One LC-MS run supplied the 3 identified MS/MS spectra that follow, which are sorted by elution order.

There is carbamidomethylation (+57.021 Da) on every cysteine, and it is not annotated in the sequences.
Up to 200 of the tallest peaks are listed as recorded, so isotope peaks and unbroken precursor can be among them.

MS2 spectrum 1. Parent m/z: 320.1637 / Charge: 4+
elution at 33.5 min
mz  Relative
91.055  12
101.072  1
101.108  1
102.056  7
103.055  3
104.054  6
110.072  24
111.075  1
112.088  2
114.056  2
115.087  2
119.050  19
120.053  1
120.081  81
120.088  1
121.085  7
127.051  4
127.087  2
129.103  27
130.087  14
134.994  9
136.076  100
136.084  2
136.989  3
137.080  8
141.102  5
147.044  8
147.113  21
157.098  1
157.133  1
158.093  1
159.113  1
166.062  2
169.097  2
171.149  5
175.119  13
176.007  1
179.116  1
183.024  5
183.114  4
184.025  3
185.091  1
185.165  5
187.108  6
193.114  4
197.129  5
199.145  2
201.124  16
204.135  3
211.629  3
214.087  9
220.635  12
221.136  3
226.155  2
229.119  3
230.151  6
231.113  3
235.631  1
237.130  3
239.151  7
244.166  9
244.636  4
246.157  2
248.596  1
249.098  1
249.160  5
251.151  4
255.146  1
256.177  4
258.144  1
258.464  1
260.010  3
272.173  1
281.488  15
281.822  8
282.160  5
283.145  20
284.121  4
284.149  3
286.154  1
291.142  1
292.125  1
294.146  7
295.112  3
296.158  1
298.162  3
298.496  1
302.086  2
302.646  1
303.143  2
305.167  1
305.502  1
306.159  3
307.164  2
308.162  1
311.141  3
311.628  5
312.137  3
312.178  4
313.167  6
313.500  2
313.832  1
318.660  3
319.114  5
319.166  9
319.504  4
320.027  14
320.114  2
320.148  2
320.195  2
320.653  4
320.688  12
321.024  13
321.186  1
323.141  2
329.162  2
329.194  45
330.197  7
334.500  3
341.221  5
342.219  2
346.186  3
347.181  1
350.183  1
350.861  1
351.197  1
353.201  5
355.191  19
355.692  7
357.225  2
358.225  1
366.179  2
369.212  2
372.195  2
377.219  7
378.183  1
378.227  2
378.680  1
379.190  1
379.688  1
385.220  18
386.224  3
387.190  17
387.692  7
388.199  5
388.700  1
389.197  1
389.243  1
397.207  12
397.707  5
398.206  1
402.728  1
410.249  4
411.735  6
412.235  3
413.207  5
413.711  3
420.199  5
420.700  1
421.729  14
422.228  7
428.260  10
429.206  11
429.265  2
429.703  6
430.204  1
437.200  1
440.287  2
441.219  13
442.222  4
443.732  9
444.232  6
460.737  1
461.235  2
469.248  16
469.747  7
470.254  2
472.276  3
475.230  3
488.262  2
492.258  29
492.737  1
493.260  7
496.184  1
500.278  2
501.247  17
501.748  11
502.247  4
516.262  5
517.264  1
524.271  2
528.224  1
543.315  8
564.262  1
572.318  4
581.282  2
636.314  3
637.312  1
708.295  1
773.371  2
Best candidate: YLDIHERM[+15.9949]GK (firm, 99%)
Molecular formula: C55H88N16O17S
Cleavages seen: 7 of 9
Species: Mus musculus
Ions assigned: 101.108 [immonium K]; 102.056 [immonium E]; 104.054 [immonium M]; 110.072 [immonium H]; 111.075 [immonium H isotope]; 112.088 [immonium R-NH3]; 129.103 [y1-H2O]; 130.087 [y1-NH3]; 136.076 [immonium Y]; 137.080 [immonium Y isotope]; 147.113 [y1]; 187.108 [y2-NH3]; 204.135 [y2]; 249.160 [a2]; 258.464 [y6^3+]; 296.158 [y7^3+]; 334.500 [y8^3+]; 355.191 [y6-CH4SO^2+]; 355.692 [y6-CH4SO^2+ isotope]; 366.179 [DIH internal]; 372.195 [y9^3+]; 378.183 [y6-H2O^2+]; 378.680 [y6-NH3^2+]; 387.190 [y6^2+]; 387.692 [y6^2+ isotope]; 411.735 [y7-CH4SO^2+]; 412.235 [y7-CH4SO^2+ isotope]; 443.732 [y7^2+]; 444.232 [y7^2+ isotope]; 469.248 [y8-CH4SO^2+]; 469.747 [y8-CH4SO^2+ isotope]; 470.254 [y8-CH4SO^2+ 2nd isotope]; 492.737 [y8-NH3^2+]; 501.247 [y8^2+]; 501.748 [y8^2+ isotope]; 502.247 [y8^2+ 2nd isotope]; 572.318 [y5-CH4SO]; 636.314 [y5]; 637.312 [y5 isotope]; 773.371 [y6]

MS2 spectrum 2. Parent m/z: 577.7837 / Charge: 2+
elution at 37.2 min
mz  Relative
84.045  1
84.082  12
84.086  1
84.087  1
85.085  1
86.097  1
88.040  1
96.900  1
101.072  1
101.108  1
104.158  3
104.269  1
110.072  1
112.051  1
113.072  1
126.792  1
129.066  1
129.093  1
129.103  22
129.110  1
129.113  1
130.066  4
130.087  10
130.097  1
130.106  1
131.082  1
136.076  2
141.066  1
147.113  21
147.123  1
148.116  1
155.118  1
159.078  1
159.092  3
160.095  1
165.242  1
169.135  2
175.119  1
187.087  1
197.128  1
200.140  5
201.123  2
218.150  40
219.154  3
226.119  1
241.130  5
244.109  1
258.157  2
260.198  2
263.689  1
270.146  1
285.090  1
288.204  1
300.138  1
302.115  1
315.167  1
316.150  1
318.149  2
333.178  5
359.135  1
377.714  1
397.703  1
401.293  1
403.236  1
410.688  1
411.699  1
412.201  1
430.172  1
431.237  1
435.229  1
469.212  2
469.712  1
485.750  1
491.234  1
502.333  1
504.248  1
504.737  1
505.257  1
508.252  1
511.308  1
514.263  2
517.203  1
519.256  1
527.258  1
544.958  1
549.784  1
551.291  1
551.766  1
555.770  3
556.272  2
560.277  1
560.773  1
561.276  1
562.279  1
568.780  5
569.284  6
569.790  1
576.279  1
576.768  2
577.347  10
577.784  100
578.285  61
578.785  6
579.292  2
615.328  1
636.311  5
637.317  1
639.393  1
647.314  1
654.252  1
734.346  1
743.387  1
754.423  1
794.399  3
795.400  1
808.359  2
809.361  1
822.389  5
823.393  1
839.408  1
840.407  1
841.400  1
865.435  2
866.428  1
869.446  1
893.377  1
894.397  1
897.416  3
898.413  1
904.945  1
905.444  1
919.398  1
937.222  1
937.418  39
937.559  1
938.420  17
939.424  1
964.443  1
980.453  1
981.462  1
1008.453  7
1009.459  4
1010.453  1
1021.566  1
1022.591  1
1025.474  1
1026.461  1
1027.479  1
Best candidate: TRYSAGWDAK (firm, 99%)
Molecular formula: C51H75N15O16
Cleavages seen: 8 of 9
Ions assigned: 84.082 [immonium K-NH3]; 85.085 [immonium K-NH3 isotope]; 88.040 [immonium D]; 101.108 [immonium K]; 129.103 [y1-H2O]; 129.113 [immonium R]; 130.087 [y1-NH3]; 131.082 [SA-CO internal]; 136.076 [immonium Y]; 141.066 [SA-H2O internal]; 147.113 [y1]; 148.116 [y1 isotope]; 159.078 [SA internal]; 159.092 [immonium W]; 160.095 [immonium W isotope]; 200.140 [y2-H2O]; 201.123 [y2-NH3]; 218.150 [y2]; 219.154 [y2 isotope]; 241.130 [b2-NH3]; 244.109 [GW internal]; 258.157 [b2]; 302.115 [WD internal]; 315.167 [y3-H2O]; 316.150 [y3-NH3]; 333.178 [y3]; 359.135 [GWD internal]; 411.699 [b7^2+]; 412.201 [b7^2+ isotope]; 430.172 [AGWD internal]; 469.212 [b8^2+]; 469.712 [b8^2+ isotope]; 508.252 [b4]; 519.256 [y4]; 527.258 [y9^2+]; 568.780 [parent-H2O^2+]; 569.284 [parent-H2O^2+ isotope]; 569.790 [parent-H2O^2+ 2nd isotope]; 577.784 [parent^2+]; 578.285 [parent^2+ isotope]; 578.785 [parent^2+ 2nd isotope]; 579.292 [parent^2+ 3rd isotope]; 636.311 [b6]; 637.317 [b6 isotope]; 647.314 [y6]; 734.346 [y7]; 794.399 [a7]; 795.400 [a7 isotope]; 822.389 [b7]; 823.393 [b7 isotope]; 897.416 [y8]; 898.413 [y8 isotope]; 919.398 [b8-H2O]; 937.418 [b8]; 938.420 [b8 isotope]; 939.424 [b8 2nd isotope]; 980.453 [a9]; 1008.453 [b9]; 1009.459 [b9 isotope]
Likely interfering peptide: GAGTDDHTLIR, charge 2, m/z 578.29; its peaks: 129.066 [b2]; 175.119 [y1]; 288.204 [y2]; 502.333 [y4]; 639.393 [y5]; 654.252 [b7]; 754.423 [y6]; 869.446 [y7]; 981.462 [b10]

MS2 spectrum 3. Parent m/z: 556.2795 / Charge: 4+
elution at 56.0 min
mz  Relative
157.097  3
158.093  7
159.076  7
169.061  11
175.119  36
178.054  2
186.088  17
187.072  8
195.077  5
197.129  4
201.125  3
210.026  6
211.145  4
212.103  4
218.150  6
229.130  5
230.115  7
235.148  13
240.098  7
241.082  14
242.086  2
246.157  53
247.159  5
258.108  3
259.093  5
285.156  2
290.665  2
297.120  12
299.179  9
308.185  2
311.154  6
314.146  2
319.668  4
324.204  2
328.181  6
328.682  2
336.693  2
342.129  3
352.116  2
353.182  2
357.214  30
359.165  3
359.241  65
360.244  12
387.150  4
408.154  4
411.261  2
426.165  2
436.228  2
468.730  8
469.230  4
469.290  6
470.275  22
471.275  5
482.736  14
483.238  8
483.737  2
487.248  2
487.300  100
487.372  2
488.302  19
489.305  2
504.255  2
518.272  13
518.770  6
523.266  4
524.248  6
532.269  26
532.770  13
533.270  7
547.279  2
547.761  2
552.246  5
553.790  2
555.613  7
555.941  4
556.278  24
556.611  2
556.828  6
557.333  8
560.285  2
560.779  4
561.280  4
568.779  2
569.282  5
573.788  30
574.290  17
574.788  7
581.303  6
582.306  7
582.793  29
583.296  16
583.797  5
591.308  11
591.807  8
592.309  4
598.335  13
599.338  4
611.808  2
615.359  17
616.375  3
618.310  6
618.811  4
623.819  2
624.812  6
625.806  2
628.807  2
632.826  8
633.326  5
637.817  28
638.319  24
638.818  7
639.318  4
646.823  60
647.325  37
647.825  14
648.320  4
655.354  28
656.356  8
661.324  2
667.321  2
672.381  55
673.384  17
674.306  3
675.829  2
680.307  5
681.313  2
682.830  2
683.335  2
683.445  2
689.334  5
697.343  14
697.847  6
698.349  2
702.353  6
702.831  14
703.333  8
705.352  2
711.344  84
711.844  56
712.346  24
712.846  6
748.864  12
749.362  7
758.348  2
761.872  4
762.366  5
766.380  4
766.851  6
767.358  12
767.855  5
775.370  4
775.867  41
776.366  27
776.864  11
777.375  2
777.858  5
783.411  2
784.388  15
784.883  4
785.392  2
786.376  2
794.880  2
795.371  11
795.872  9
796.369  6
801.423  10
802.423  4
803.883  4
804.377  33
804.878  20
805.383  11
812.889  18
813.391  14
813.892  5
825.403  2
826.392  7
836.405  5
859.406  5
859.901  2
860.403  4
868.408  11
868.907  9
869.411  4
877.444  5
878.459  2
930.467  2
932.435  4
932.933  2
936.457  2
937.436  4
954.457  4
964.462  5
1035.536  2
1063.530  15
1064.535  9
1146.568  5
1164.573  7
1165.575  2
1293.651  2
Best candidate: ADLDHQRQVTQEEGQQLAR (firm, 99%)
Molecular formula: C90H148N32O34
Cleavages seen: 15 of 18
Species: Mus musculus
Ions assigned: 158.093 [y1-NH3]; 159.076 [a2]; 169.061 [b2-H2O]; 175.119 [y1]; 186.088 [GQ internal]; 187.072 [b2]; 201.125 [VT internal]; 212.103 [TQ-H2O internal]; 229.130 [y2-NH3]; 230.115 [TQ internal]; 240.098 [QE-H2O internal]; 241.082 [EE-H2O internal]; 242.086 [EE-H2O internal isotope]; 246.157 [y2]; 247.159 [y2 isotope]; 258.108 [QE internal]; 259.093 [EE internal]; 308.185 [y5^2+]; 314.146 [GQQ internal]; 328.181 [y6-NH3^2+]; 328.682 [y6-NH3^2+ isotope]; 336.693 [y6^2+]; 359.241 [y3]; 360.244 [y3 isotope]; 387.150 [QEE internal]; 469.290 [y4-H2O]; 470.275 [y4-NH3]; 471.275 [y4-NH3 isotope]; 482.736 [b8^2+]; 483.238 [b8^2+ isotope]; 483.737 [b8^2+ 2nd isotope]; 487.300 [y4]; 488.302 [y4 isotope]; 489.305 [y4 2nd isotope]; 523.266 [b9-H2O^2+]; 524.248 [a5]; 532.269 [b9^2+]; 532.770 [b9^2+ isotope]; 533.270 [b9^2+ 2nd isotope]; 552.246 [b5]; 556.278 [parent^4+]; 573.788 [b10-H2O^2+]; 574.290 [b10-H2O^2+ isotope]; 574.788 [b10-H2O^2+ 2nd isotope]; 582.793 [b10^2+]; 583.296 [b10^2+ isotope]; 583.797 [b10^2+ 2nd isotope]; 598.335 [y5-NH3]; 599.338 [y5-NH3 isotope]; 615.359 [y5]; 637.817 [b11-H2O^2+]; 638.319 [b11-H2O^2+ isotope]; 638.818 [b11-H2O^2+ 2nd isotope]; 639.318 [b11-H2O^2+ 3rd isotope]; 646.823 [b11^2+]; 647.325 [b11^2+ isotope]; 647.825 [b11^2+ 2nd isotope]; 655.354 [y6-NH3]; 656.356 [y6-NH3 isotope]; 672.381 [y6]; 673.384 [y6 isotope]; 680.307 [b6]; 681.313 [b6 isotope]; 702.831 [b12-NH3^2+]; 703.333 [b12-NH3^2+ isotope]; 711.344 [b12^2+]; 711.844 [b12^2+ isotope]; 712.346 [b12^2+ 2nd isotope]; 712.846 [b12^2+ 3rd isotope]; 767.358 [b13-NH3^2+]; 767.855 [b13-NH3^2+ isotope]; 775.867 [b13^2+]; 776.366 [b13^2+ isotope]; 776.864 [b13^2+ 2nd isotope]; 783.411 [y7-H2O]; 795.371 [b14-H2O^2+]; 795.872 [b14-H2O^2+ isotope]; 796.369 [b14-H2O^2+ 2nd isotope]; 801.423 [y7]; 802.423 [y7 isotope]; 804.377 [b14^2+]; 804.878 [b14^2+ isotope]; 805.383 [b14^2+ 2nd isotope]; 836.405 [b7]; 859.406 [b15-H2O^2+]; 859.901 [b15-H2O^2+ isotope]; 860.403 [b15-H2O^2+ 2nd isotope]; 868.408 [b15^2+]; 868.907 [b15^2+ isotope]; 869.411 [b15^2+ 2nd isotope]; 930.467 [y8]; 932.435 [b16^2+]; 932.933 [b16^2+ isotope]; 964.462 [b8]; 1035.536 [a9]; 1063.530 [b9]; 1064.535 [b9 isotope]; 1146.568 [b10-H2O]; 1164.573 [b10]; 1165.575 [b10 isotope]

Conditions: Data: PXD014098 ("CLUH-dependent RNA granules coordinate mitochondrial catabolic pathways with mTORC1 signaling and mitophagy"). The sample comes from Mus musculus. Recorded for this sample: material: primary hepatocytes; genotype: liver-specific Cluh knockout. For digestion, trypsin was used. Instrument = Q Exactive; fragmentation = HCD.